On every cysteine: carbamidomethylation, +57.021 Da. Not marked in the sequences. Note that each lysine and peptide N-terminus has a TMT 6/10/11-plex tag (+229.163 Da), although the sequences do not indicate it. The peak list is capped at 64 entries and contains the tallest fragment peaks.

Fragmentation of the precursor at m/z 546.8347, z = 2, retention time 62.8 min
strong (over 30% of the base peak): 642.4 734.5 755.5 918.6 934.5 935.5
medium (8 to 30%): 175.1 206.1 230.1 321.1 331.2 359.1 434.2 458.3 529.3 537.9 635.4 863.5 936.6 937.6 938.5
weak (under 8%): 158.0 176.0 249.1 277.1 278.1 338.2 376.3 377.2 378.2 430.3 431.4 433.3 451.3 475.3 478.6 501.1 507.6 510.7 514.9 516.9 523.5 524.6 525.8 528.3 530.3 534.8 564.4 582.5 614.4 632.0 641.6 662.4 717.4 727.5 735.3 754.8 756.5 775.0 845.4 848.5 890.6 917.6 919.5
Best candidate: EVAILYR [firm]
PTMs: only the fixed ones; Calculated mass: 1091.6542 Da; Share of listed intensity explained: 65%; Bond coverage: 6 of 6
Assigned peaks: 175.1 is y1, 338.2 is y2, 451.3 is y3, 564.4 is y4, 635.4 is y5, 734.5 is y6, 359.1 is b1, 458.3 is b2, 529.3 is b3, 642.4 is b4, 755.5 is b5, 918.6 is b6, 158.0 is y1-NH3, 321.1 is y2-NH3, 434.2 is y3-NH3, 331.2 is a1, 430.3 is a2, 614.4 is a4, 727.5 is a5, 890.6 is a6, 537.9 is precursor-H2O++, 530.3 is b3 M+1, 735.3 is y6 M+1, 756.5 is b5 M+1, 919.5 is b6 M+1

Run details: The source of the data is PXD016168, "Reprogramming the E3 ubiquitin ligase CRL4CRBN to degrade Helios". Sampled organism(s): Homo sapiens. The sample: run type: fraction series; strain: Jurkat; material: cells; health: T-cell acute lymphoblastic leukemia cell line; time: 4 hours; tmt channels: vehicle (DMSO) x3, ALV1 1 µM, ALV2 1 µM; fraction: 3. Digestion enzyme: trypsin. Tandem mass spectra were obtained on Orbitrap Fusion Lumos by means of CID fragmentation. Fragments were measured at unit resolution, so match them within 0.5 m/z.